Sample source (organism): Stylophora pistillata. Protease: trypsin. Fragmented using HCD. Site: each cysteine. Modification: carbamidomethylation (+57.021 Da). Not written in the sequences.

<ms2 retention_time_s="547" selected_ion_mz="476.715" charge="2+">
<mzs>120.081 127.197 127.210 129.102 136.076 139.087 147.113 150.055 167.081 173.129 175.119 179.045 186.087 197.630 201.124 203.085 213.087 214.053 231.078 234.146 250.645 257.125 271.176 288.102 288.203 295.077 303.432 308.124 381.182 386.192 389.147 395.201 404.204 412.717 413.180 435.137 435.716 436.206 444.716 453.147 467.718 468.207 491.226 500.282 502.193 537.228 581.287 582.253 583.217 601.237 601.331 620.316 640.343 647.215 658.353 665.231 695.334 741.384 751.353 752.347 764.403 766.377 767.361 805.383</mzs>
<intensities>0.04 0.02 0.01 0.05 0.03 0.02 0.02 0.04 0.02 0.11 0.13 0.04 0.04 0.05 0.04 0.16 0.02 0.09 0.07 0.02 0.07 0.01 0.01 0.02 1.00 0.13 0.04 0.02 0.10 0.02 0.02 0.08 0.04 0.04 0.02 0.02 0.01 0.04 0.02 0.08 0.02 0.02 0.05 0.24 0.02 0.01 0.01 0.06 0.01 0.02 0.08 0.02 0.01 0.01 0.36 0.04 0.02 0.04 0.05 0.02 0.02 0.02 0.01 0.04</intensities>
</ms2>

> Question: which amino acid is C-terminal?
Arginine (R)

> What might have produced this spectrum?
M[+15.9949]M[+15.9949]GTPDIR
Reliability: 99%

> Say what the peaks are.
288.203: y2, 658.353: y6, 500.282: y4, 295.077: b2, 175.119: y1, 601.331: y5, 453.147: b4, 231.078: b2-CH4SO, 250.645: y4++, 665.231: b6, 805.383: y7, 444.716: parent-CH4SO++, 288.102: b3-CH4SO, 213.087: PD internal, 389.147: b4-CH4SO, 468.207: parent-NH3++, 435.137: b4-H2O, 271.176: y2-NH3, 640.343: y6-H2O, 647.215: b6-H2O